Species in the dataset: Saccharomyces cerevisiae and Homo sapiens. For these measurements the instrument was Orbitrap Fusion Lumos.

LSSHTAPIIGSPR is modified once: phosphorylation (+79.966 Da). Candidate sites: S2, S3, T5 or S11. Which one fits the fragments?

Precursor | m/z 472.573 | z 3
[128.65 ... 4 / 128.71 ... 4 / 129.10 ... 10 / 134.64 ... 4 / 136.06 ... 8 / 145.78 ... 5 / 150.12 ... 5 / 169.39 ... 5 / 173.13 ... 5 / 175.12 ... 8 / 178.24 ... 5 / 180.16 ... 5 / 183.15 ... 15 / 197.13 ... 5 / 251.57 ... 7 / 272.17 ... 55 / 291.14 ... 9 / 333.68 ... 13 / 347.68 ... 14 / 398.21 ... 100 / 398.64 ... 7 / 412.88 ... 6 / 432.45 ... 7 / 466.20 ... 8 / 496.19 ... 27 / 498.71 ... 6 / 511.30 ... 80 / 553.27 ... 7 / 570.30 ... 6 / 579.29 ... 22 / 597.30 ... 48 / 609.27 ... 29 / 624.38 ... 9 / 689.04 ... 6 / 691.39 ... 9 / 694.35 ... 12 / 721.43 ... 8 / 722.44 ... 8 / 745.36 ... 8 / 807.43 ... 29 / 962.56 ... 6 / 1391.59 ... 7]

A modification at S11 accounts for b6 at 597.30, y5 at 609.27 and b8 at 807.43, whereas one at T5 does not. S11 fits b6 at 597.30, y5 at 609.27 and b8 at 807.43; the alternative, S3, fails to. The modification must be on S11, not on S2, to fit b6 at 597.30, y5 at 609.27 and b8 at 807.43. The site turns out to be S11: LSSHTAPIIGS[+79.9663]PR.

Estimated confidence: 99%
Peak annotations: 173.13 a2; 175.12 y1; 272.17 y2; 347.68 b7(2+); 398.21 y4-H3PO4; 496.19 y4; 511.30 y5-H3PO4; 579.29 b6-H2O; 597.30 b6; 609.27 y5; 624.38 y6-H3PO4; 694.35 b7; 721.43 y7-H3PO4; 807.43 b8